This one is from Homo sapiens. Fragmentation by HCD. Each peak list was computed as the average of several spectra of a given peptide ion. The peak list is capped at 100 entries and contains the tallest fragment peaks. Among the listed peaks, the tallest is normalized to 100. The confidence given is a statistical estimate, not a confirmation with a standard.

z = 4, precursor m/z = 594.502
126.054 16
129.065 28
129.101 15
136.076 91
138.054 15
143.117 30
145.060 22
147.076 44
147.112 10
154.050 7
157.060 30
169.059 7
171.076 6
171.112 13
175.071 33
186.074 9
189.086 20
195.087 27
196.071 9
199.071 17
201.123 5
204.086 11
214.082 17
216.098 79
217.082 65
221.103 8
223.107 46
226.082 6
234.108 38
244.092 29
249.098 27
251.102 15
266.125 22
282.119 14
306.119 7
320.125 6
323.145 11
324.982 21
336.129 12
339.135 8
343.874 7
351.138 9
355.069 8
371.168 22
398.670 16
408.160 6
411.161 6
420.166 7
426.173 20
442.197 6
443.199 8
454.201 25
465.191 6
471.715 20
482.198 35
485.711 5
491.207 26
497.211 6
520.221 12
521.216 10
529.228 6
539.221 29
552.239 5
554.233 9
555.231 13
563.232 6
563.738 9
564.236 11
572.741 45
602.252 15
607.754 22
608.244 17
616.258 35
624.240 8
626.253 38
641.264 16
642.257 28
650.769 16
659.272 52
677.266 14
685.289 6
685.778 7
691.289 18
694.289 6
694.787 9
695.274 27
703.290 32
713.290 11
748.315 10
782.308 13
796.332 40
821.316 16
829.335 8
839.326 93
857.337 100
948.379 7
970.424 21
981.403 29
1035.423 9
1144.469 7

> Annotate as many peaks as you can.
857.337 -> b9; 839.326 -> b9-H2O; 136.076 -> Imm-Y; 216.098 -> y2-H2O; 217.082 -> b2; 659.272 -> y7; 223.107 -> internal SY-CO; 572.741 -> b12(2+); 147.076 -> internal SS-CO; 796.332 -> y8; 626.253 -> b6; 234.108 -> y2; 616.258 -> b13(2+); 482.198 -> b4; 175.071 -> internal SS; 703.290 -> y14(2+); 157.060 -> internal SS-H2O; 143.117 -> internal GL-CO; 539.221 -> b5; 981.403 -> y10; 642.257 -> y7-NH3; 195.087 -> internal HG; 695.274 -> b7-H2O; 491.207 -> y10(2+); 454.201 -> a4; 145.060 -> internal GS; 607.754 -> b13-NH3(2+); 371.168 -> y3; 266.125 -> internal QH; 970.424 -> b10; 189.086 -> a2; 199.071 -> b2-H2O; 608.244 -> b6-H2O; 650.769 -> y13-H2O(2+); 398.670 -> y8(2+); 641.264 -> y7-H2O; 602.252 -> y6; 251.102 -> internal SY; 282.119 -> internal HGS; 782.308 -> b8-H2O; 171.112 -> internal GL; 520.221 -> b11-H2O(2+); 323.145 -> internal QHG; 564.236 -> b12-NH3(2+); 713.290 -> b7; 521.216 -> b5-H2O; 694.787 -> y14-NH3(2+); 563.738 -> b12-H2O(2+); 339.135 -> internal HGSG; 829.335 -> a9; 420.166 -> b9-H2O(2+); 1144.469 -> b12; 694.289 -> y14-H2O(2+); 685.289 -> a7; 497.211 -> y5-H2O; 529.228 -> b11(2+); 201.123 -> internal LS; 485.711 -> b10(2+)

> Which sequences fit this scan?
SEQHGSSSGLSSSYGQHGSGSHQS
Estimated confidence: 99%
Not ruled out: none

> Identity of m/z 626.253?
Assignment for m/z 626.253: b6, i.e. the first 6 residues (SEQHGS), charge 1+.

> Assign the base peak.
The ion at m/z 857.337 is b9, corresponding to the first 9 residues (SEQHGSSSG), charge 1+.

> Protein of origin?
Hornerin (HRNR, Q86YZ3), residues 739 to 762.